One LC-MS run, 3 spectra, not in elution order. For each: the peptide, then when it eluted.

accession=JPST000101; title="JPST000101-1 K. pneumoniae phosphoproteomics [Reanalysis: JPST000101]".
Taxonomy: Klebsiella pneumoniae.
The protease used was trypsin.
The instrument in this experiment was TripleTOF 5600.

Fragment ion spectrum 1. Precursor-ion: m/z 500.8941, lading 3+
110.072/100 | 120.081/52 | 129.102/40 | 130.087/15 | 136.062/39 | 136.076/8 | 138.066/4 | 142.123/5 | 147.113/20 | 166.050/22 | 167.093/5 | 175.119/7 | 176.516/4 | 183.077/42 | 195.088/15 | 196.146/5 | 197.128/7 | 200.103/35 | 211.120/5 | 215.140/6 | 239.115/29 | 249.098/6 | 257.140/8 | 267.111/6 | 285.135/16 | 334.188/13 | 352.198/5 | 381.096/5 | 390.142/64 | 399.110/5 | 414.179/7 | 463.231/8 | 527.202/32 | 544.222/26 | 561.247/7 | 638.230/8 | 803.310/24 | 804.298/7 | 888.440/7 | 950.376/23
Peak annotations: 110.07: immonium H | 390.14: y2 | 120.08: immonium F | 183.08: b2-NH3 | 129.10: y1-H2O | 200.10: b2 | 527.20: y3 | 239.12: int(TH) | 544.22: y7^2+ | 803.31: y5 | 950.38: y6 | 147.11: y1 | 285.14: int(HF) | 130.09: y1-NH3 | 334.19: int(ITH-H2O) | 136.08: immonium Y | 257.14: int(HF-CO) | 638.23: y4-H2O | 197.13: int(IT-H2O) | 414.18: int(FEH) | 561.25: int(HFFE) | 267.11: int(EH) | 249.10: int(EH-H2O) | 215.14: int(IT) | 352.20: int(ITH) | 381.10: int(HY(ph)) | 211.12: int(TH-CO)
Putative peptide: AQITHFFEHY(ph)K (very strong)
Retention time: 41.7 min

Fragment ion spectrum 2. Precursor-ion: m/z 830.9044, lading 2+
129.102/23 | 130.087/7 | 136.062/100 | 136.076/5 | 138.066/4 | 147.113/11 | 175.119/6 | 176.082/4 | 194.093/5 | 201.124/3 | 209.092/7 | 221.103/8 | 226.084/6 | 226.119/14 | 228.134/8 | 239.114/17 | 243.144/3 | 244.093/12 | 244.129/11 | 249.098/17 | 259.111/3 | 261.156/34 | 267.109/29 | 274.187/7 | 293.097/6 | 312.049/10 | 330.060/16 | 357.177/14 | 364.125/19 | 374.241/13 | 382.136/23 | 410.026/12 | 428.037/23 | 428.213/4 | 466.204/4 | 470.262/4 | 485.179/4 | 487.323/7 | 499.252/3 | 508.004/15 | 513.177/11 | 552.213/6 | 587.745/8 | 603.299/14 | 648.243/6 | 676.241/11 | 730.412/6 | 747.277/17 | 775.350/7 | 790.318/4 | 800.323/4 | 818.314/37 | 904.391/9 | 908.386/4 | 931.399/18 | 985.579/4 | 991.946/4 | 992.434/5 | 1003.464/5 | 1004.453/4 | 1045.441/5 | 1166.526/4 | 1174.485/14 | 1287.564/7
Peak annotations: 818.31: b7 | 261.16: y2 | 267.11: b2 | 129.10: y1-H2O | 382.14: b3 | 364.13: b3-H2O | 931.40: b8 | 249.10: b2-H2O | 239.11: a2 | 747.28: b6 | 1174.49: b10 | 357.18: int(INE) | 374.24: y3 | 244.09: int(NE) | 147.11: y1 | 513.18: b4 | 676.24: b5 | 244.13: y2-NH3 | 228.13: int(IN) | 587.75: b10^2+ | 130.09: y1-NH3 | 487.32: y4 | 1287.56: b11 | 226.08: int(NE-H2O) | 648.24: a5 | 730.41: y6 | 136.08: immonium Y | 1045.44: b9 | 428.21: int(AINE) | 470.26: int(INEL) | 485.18: a4 | 466.20: b8^2+ | 790.32: a7 | 243.14: y2-H2O
Putative peptide: HEDMYAAINELINK (very strong)
Retention time: 59.8 min

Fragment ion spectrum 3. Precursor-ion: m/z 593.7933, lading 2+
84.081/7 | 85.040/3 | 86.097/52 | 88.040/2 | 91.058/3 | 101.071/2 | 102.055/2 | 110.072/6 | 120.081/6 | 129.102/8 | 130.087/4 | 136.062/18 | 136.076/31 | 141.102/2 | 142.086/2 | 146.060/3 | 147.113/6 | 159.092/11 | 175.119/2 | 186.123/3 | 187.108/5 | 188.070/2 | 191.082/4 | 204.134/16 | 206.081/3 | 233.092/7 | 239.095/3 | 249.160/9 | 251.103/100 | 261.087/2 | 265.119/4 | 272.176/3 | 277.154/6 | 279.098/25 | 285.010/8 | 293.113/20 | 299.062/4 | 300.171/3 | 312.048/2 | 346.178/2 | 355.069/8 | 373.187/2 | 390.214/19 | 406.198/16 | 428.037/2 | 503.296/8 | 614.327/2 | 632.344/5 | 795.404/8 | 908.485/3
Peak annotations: 251.10: a2 | 86.10: immonium L/I | 136.08: immonium Y | 279.10: b2 | 293.11: int(YE) | 390.21: y3 | 406.20: int(IYE) | 204.13: y2 | 159.09: immonium W | 249.16: int(YI-CO) | 129.10: y1-H2O | 503.30: y4 | 795.40: y6 | 84.08: immonium K-NH3 | 147.11: y1 | 277.15: int(YI) | 187.11: y2-NH3 | 632.34: y5 | 265.12: int(YE-CO) | 130.09: y1-NH3 | 186.12: y2-H2O | 908.49: y7 | 300.17: int(LW) | 272.18: int(LW-CO) | 88.04: a1 | 261.09: b2-H2O | 373.19: y3-NH3 | 102.06: immonium E | 614.33: y5-H2O
Putative peptide: DYIYELWGK (very strong)
Retention time: 60.4 min